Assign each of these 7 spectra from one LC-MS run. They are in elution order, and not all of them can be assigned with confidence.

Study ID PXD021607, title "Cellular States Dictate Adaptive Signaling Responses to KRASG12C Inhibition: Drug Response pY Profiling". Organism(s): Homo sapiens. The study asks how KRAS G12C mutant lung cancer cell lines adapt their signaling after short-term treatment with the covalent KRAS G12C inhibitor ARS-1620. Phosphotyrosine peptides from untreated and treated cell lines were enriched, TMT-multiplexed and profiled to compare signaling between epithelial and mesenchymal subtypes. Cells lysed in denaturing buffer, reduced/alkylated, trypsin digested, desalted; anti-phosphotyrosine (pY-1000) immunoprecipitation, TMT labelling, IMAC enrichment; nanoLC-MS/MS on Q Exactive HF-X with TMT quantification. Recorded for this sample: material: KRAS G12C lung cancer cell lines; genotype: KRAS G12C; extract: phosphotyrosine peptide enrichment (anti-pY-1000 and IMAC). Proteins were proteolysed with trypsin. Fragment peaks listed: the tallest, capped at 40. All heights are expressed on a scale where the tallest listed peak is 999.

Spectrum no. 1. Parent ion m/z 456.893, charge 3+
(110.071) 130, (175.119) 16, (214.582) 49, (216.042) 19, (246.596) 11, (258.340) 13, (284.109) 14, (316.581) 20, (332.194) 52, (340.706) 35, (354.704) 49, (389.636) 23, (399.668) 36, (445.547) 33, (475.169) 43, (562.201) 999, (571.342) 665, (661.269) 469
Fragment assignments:
y1 175.119
y3 475.169
y4 562.201
y5 661.269
y6++ 399.668
b3 571.342
b4++ 354.704
Imm-H 110.071
Imm-Y(ph) 216.042
Leading candidate: (+229.16)-NLNHVSY(+79.97)GR (99%)
Formula: C53[13C]4H91N17[15N]O19P
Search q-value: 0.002
Precursor neutral mass: 1367.657 Da
Order not fixed by the main ion series: N1-N3, Y7-G8

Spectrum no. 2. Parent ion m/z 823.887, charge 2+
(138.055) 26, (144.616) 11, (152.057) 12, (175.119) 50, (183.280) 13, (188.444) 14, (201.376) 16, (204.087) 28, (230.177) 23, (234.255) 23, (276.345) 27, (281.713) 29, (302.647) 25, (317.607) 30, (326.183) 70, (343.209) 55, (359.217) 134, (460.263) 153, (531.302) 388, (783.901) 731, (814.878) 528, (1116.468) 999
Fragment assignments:
y1 175.119
y3 343.209
y10 1116.468
b1 359.217
b2 460.263
b3 531.302
y3-NH3 326.183
prec-H2O++ 814.878
Leading candidate: (+229.16)-ETAPTSAY(+79.97)SSPAR (80%)
Precursor neutral mass: 1645.759 Da

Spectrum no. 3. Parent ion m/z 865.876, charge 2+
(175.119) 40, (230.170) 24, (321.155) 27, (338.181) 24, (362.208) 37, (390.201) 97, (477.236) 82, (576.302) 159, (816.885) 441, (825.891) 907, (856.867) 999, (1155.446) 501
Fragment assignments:
y1 175.119
y2 338.181
y10 1155.446
b1 390.201
b2 477.236
b3 576.302
y2-NH3 321.155
a1 362.208
prec-H3PO4++ 816.885
prec-H2O++ 856.867
cleaved tag 230.170
Leading candidate: (+229.16)-C(+57.02)SVGTY(+79.97)NSSGAYR (80%) / (+229.16)-C(+57.02)SVGTYNSSGAY(+79.97)R (5%)
Localization is not certain.
Precursor neutral mass: 1729.737 Da

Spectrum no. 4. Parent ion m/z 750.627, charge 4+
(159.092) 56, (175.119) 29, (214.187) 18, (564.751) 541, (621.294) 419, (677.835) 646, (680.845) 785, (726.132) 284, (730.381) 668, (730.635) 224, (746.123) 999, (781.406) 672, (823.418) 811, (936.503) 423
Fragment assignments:
y1 175.119
y7 781.406
y13++ 680.845
y14++ 730.381
y15++ 823.418
y17++ 936.503
b7++ 564.751
b8++ 621.294
b9++ 677.835
prec-H3PO4++++ 726.132
prec-H2O++++ 746.123
Imm-W 159.092
Leading candidate: (+229.16)-ARPSEY(+79.97)DLLWVPGRGPDGNAHNLR (85%) / (+229.16)-ARPS(+79.97)EYDLLWVPGRGPDGNAHNLR (5%)
Localization is not certain.
Formula: C126[13C]4H201N39[15N]O40P
Precursor neutral mass: 2998.479 Da
Order not fixed by the main ion series: A1-D7, P12-D17, G18-L23

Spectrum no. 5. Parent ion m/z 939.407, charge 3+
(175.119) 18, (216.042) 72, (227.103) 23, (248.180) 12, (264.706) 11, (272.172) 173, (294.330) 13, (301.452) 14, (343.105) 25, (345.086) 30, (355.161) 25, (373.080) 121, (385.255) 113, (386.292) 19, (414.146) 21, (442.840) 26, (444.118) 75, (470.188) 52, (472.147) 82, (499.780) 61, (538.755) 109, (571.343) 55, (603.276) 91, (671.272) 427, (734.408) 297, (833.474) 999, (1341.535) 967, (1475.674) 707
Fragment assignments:
y1 175.119
y2 272.172
y3 385.255
y10 1341.535
y10++ 671.272
b4 571.343
b5 734.408
b6 833.474
b11 1475.674
int. PE 227.103
int. VY(+79.97) 343.105
int. Y(+79.97)E-CO 345.086
int. QPE 355.161
int. Y(+79.97)E 373.080
int. Y(+79.97)EA 444.118
int. PEQD 470.188
int. VY(+79.97)E 472.147
Imm-Y(ph) 216.042
Leading candidate: (+229.16)-VGQGYVY(+79.97)EAAQPEQDEY(+79.97)DIPR (90%)
Formula: C115[13C]4H177N28[15N]O46P2
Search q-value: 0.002
Precursor neutral mass: 2815.199 Da
Order not fixed by the main ion series: V1-G4, Y7-Q11, P12-D18

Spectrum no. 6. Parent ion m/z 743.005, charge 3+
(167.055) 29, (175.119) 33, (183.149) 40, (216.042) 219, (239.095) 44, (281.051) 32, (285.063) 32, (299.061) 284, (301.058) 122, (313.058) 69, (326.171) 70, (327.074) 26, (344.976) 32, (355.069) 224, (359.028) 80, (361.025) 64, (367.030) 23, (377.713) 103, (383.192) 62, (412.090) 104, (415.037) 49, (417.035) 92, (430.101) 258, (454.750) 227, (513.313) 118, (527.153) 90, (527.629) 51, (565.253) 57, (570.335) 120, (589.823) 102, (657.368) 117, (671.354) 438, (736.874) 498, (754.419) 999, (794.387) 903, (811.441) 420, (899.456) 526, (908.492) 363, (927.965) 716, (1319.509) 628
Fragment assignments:
y1 175.119
y4 513.313
y5 570.335
y6 657.368
y7 754.419
y7++ 377.713
y8 811.441
y9 908.492
y9++ 454.750
y11++ 589.823
y12++ 671.354
y13++ 736.874
y14++ 794.387
y16++ 899.456
y17++ 927.965
b3 430.101
b4 527.153
b10 1319.509
b2-H2O 355.069
b3-H2O 412.090
int. Y(+79.97)G 301.058
int. PLD 326.171
int. GPLD 383.192
int. MYRN 565.253
Imm-Y(ph) 216.042
Leading candidate: (+42.01)-SY(+79.97)GPLDMYRNPGPSGPQLR (99%)
Formula: C94H144N27O32PS
Precursor neutral mass: 2225.993 Da
Order not fixed by the main ion series: S1-Y2, R9-N10, P16-L18

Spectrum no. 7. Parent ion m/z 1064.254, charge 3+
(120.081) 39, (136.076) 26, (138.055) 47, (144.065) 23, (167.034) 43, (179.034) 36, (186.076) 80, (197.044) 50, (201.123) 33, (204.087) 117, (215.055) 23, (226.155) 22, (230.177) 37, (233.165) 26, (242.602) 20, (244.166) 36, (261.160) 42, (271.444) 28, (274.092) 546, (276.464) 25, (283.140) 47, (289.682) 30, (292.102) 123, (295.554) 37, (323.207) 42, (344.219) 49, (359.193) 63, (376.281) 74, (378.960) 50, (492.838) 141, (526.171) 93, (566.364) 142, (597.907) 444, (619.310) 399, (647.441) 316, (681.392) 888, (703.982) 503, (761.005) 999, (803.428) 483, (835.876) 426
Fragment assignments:
y1 376.281
y2 619.310
y4 803.428
y11++ 835.876
b1 344.219
b5++ 492.838
b7++ 597.907
b8++ 647.441
b9++ 703.982
b10++ 761.005
int. PNA 283.140
int. PNAY(+79.97) 526.171
Imm-Y 136.076
Leading candidate: (+229.16)-NAIK(+229.16)VPIVINPNAY(+79.97)DNLAIY(+79.97)K(+229.16) (90%)
Formula: C133[13C]12H237N30[15N]3O42P2
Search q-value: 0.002
Precursor neutral mass: 3189.740 Da
Order not fixed by the main ion series: A2-V5, P6-I7, P11-L17, A18-I19